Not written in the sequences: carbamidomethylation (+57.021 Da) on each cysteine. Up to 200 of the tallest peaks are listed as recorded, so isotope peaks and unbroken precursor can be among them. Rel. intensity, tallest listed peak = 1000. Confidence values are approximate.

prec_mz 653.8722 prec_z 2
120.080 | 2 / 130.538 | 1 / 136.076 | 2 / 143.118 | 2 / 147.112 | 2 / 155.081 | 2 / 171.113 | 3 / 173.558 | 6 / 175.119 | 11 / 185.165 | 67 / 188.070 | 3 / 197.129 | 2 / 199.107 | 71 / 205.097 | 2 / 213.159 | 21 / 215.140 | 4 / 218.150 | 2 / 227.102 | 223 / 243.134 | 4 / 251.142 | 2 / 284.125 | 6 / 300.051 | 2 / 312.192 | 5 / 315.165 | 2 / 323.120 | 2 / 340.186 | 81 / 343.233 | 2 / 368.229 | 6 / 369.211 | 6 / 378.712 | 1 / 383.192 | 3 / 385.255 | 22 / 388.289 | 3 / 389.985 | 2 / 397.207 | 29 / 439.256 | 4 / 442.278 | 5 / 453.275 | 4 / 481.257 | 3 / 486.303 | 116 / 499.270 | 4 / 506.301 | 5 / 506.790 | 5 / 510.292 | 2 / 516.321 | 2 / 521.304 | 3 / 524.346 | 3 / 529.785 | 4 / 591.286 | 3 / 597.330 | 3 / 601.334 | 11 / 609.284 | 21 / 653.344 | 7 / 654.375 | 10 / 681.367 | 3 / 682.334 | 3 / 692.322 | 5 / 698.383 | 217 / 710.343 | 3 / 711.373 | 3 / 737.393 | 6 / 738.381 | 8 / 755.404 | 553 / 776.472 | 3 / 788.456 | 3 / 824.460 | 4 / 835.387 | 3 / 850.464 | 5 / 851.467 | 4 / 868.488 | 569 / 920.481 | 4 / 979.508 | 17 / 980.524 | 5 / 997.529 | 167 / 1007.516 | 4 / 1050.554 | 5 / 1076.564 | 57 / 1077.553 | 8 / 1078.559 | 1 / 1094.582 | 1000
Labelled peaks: 143.118 (IG-CO internal); 155.081 (GP internal); 171.113 (IG internal); 175.119 (y1); 185.165 (a2); 197.129 (VP internal); 199.107 (TP internal); 213.159 (b2); 215.140 (EI-CO internal); 227.102 (PE internal); 243.134 (EI internal); 312.192 (TPL internal); 340.186 (PEI internal); 368.229 (y3-NH3); 383.192 (IGPD internal); 385.255 (y3); 397.207 (PEIG internal); 439.256 (b4); 486.303 (y4); 499.270 (y9++); 597.330 (y11++); 601.334 (y5); 609.284 (PEIGPD internal); 698.383 (y6); 737.393 (y7-H2O); 738.381 (y7-NH3); 755.404 (y7); 868.488 (y8); 997.529 (y9); 1076.564 (y10-H2O); 1077.553 (y10-NH3); 1078.559 (y10-NH3 isotope); 1094.582 (y10)
Candidate: LVPEIGPDTPLR
Confidence in the match: very high
Mods: none | Chemical formula: C59H99N15O18 | Precursor mass error: +0.5 ppm | Intensity explained: 95% | Bond coverage: 10 of 11 | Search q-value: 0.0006 | Observed mass: 1305.730 Da | Specificity: one end was not made by the enzyme

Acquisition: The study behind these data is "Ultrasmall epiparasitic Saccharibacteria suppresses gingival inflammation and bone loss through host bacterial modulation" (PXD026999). This one is from Schaalia odontolytica. Conditions of this sample: material: cell wall; medium: brain heart infusion (BHI) broth; time: 24 h growth; extract: mutanolysin-released cell wall proteins. The proteins underwent trypsin digestion. Mass spectrometer: Orbitrap Fusion.